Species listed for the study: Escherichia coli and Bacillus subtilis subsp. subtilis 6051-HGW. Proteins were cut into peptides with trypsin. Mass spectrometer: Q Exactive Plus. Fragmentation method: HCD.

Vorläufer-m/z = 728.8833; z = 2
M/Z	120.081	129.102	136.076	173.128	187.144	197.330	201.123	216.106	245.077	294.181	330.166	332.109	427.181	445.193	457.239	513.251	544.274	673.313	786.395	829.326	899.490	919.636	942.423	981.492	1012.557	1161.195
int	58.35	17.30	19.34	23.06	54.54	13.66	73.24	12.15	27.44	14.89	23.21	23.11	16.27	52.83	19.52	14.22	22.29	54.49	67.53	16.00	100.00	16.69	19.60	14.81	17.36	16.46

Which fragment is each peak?
- imm. F, 120.081
- y1-H2O, 129.102
- imm. Y, 136.076
- a2, 173.128
- b2, 201.123
- int. DE, 245.077
- y2, 294.181
- int. IES, 330.166
- int. SDE, 332.109
- b4-H2O, 427.181
- b4, 445.193
- y3, 457.239
- y4, 544.274
- y5, 673.313
- y6, 786.395
- y7, 899.490
- y8, 1012.557

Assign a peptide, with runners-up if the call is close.
LSDELLIESYFK, probability 99%

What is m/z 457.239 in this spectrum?
Ion: y3. m/z: 457.239. Corresponds to the last 3 residues (YFK), charge 1+.

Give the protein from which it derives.
Sporulation inhibitor sda (sda, Q7WY62, Bacillus subtilis), residues 10 to 21.